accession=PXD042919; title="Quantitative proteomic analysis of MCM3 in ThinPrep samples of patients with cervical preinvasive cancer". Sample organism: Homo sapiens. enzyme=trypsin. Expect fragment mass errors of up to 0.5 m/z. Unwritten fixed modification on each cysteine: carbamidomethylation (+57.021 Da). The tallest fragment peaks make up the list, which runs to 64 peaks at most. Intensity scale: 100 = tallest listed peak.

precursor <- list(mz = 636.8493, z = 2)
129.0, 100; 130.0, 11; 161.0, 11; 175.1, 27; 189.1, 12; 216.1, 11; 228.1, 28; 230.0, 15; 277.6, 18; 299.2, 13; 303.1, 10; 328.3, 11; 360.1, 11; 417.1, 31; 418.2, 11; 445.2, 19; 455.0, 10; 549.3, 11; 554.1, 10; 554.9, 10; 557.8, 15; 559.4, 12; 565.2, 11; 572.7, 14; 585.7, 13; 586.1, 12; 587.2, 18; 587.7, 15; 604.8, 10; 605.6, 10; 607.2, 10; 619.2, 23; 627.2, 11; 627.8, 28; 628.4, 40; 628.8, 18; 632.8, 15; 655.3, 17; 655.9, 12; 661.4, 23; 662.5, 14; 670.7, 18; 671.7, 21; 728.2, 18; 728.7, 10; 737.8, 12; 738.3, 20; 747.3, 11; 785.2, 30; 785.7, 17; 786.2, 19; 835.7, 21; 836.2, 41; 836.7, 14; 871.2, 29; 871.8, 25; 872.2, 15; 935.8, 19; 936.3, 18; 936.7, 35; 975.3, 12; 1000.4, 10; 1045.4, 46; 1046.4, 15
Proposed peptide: VKAQVEEEGKR
Estimated probability: 0.99
Formula: C53H93N17O19
Monoisotopic mass: 1271.6834 Da
Share of listed intensity explained: 17%
From protein: Envoplakin (EVPL, Q92817)
Protein positions: 975-985
Fragment assignments: {"y1": 175.1, "y2": 303.1, "y3": 360.1, "y6": 747.3, "y9": 1045.4, "b2": 228.1, "b3": 299.2, "b6": 655.3, "parent-18(2+)": 627.8, "y9 iso1": 1046.4}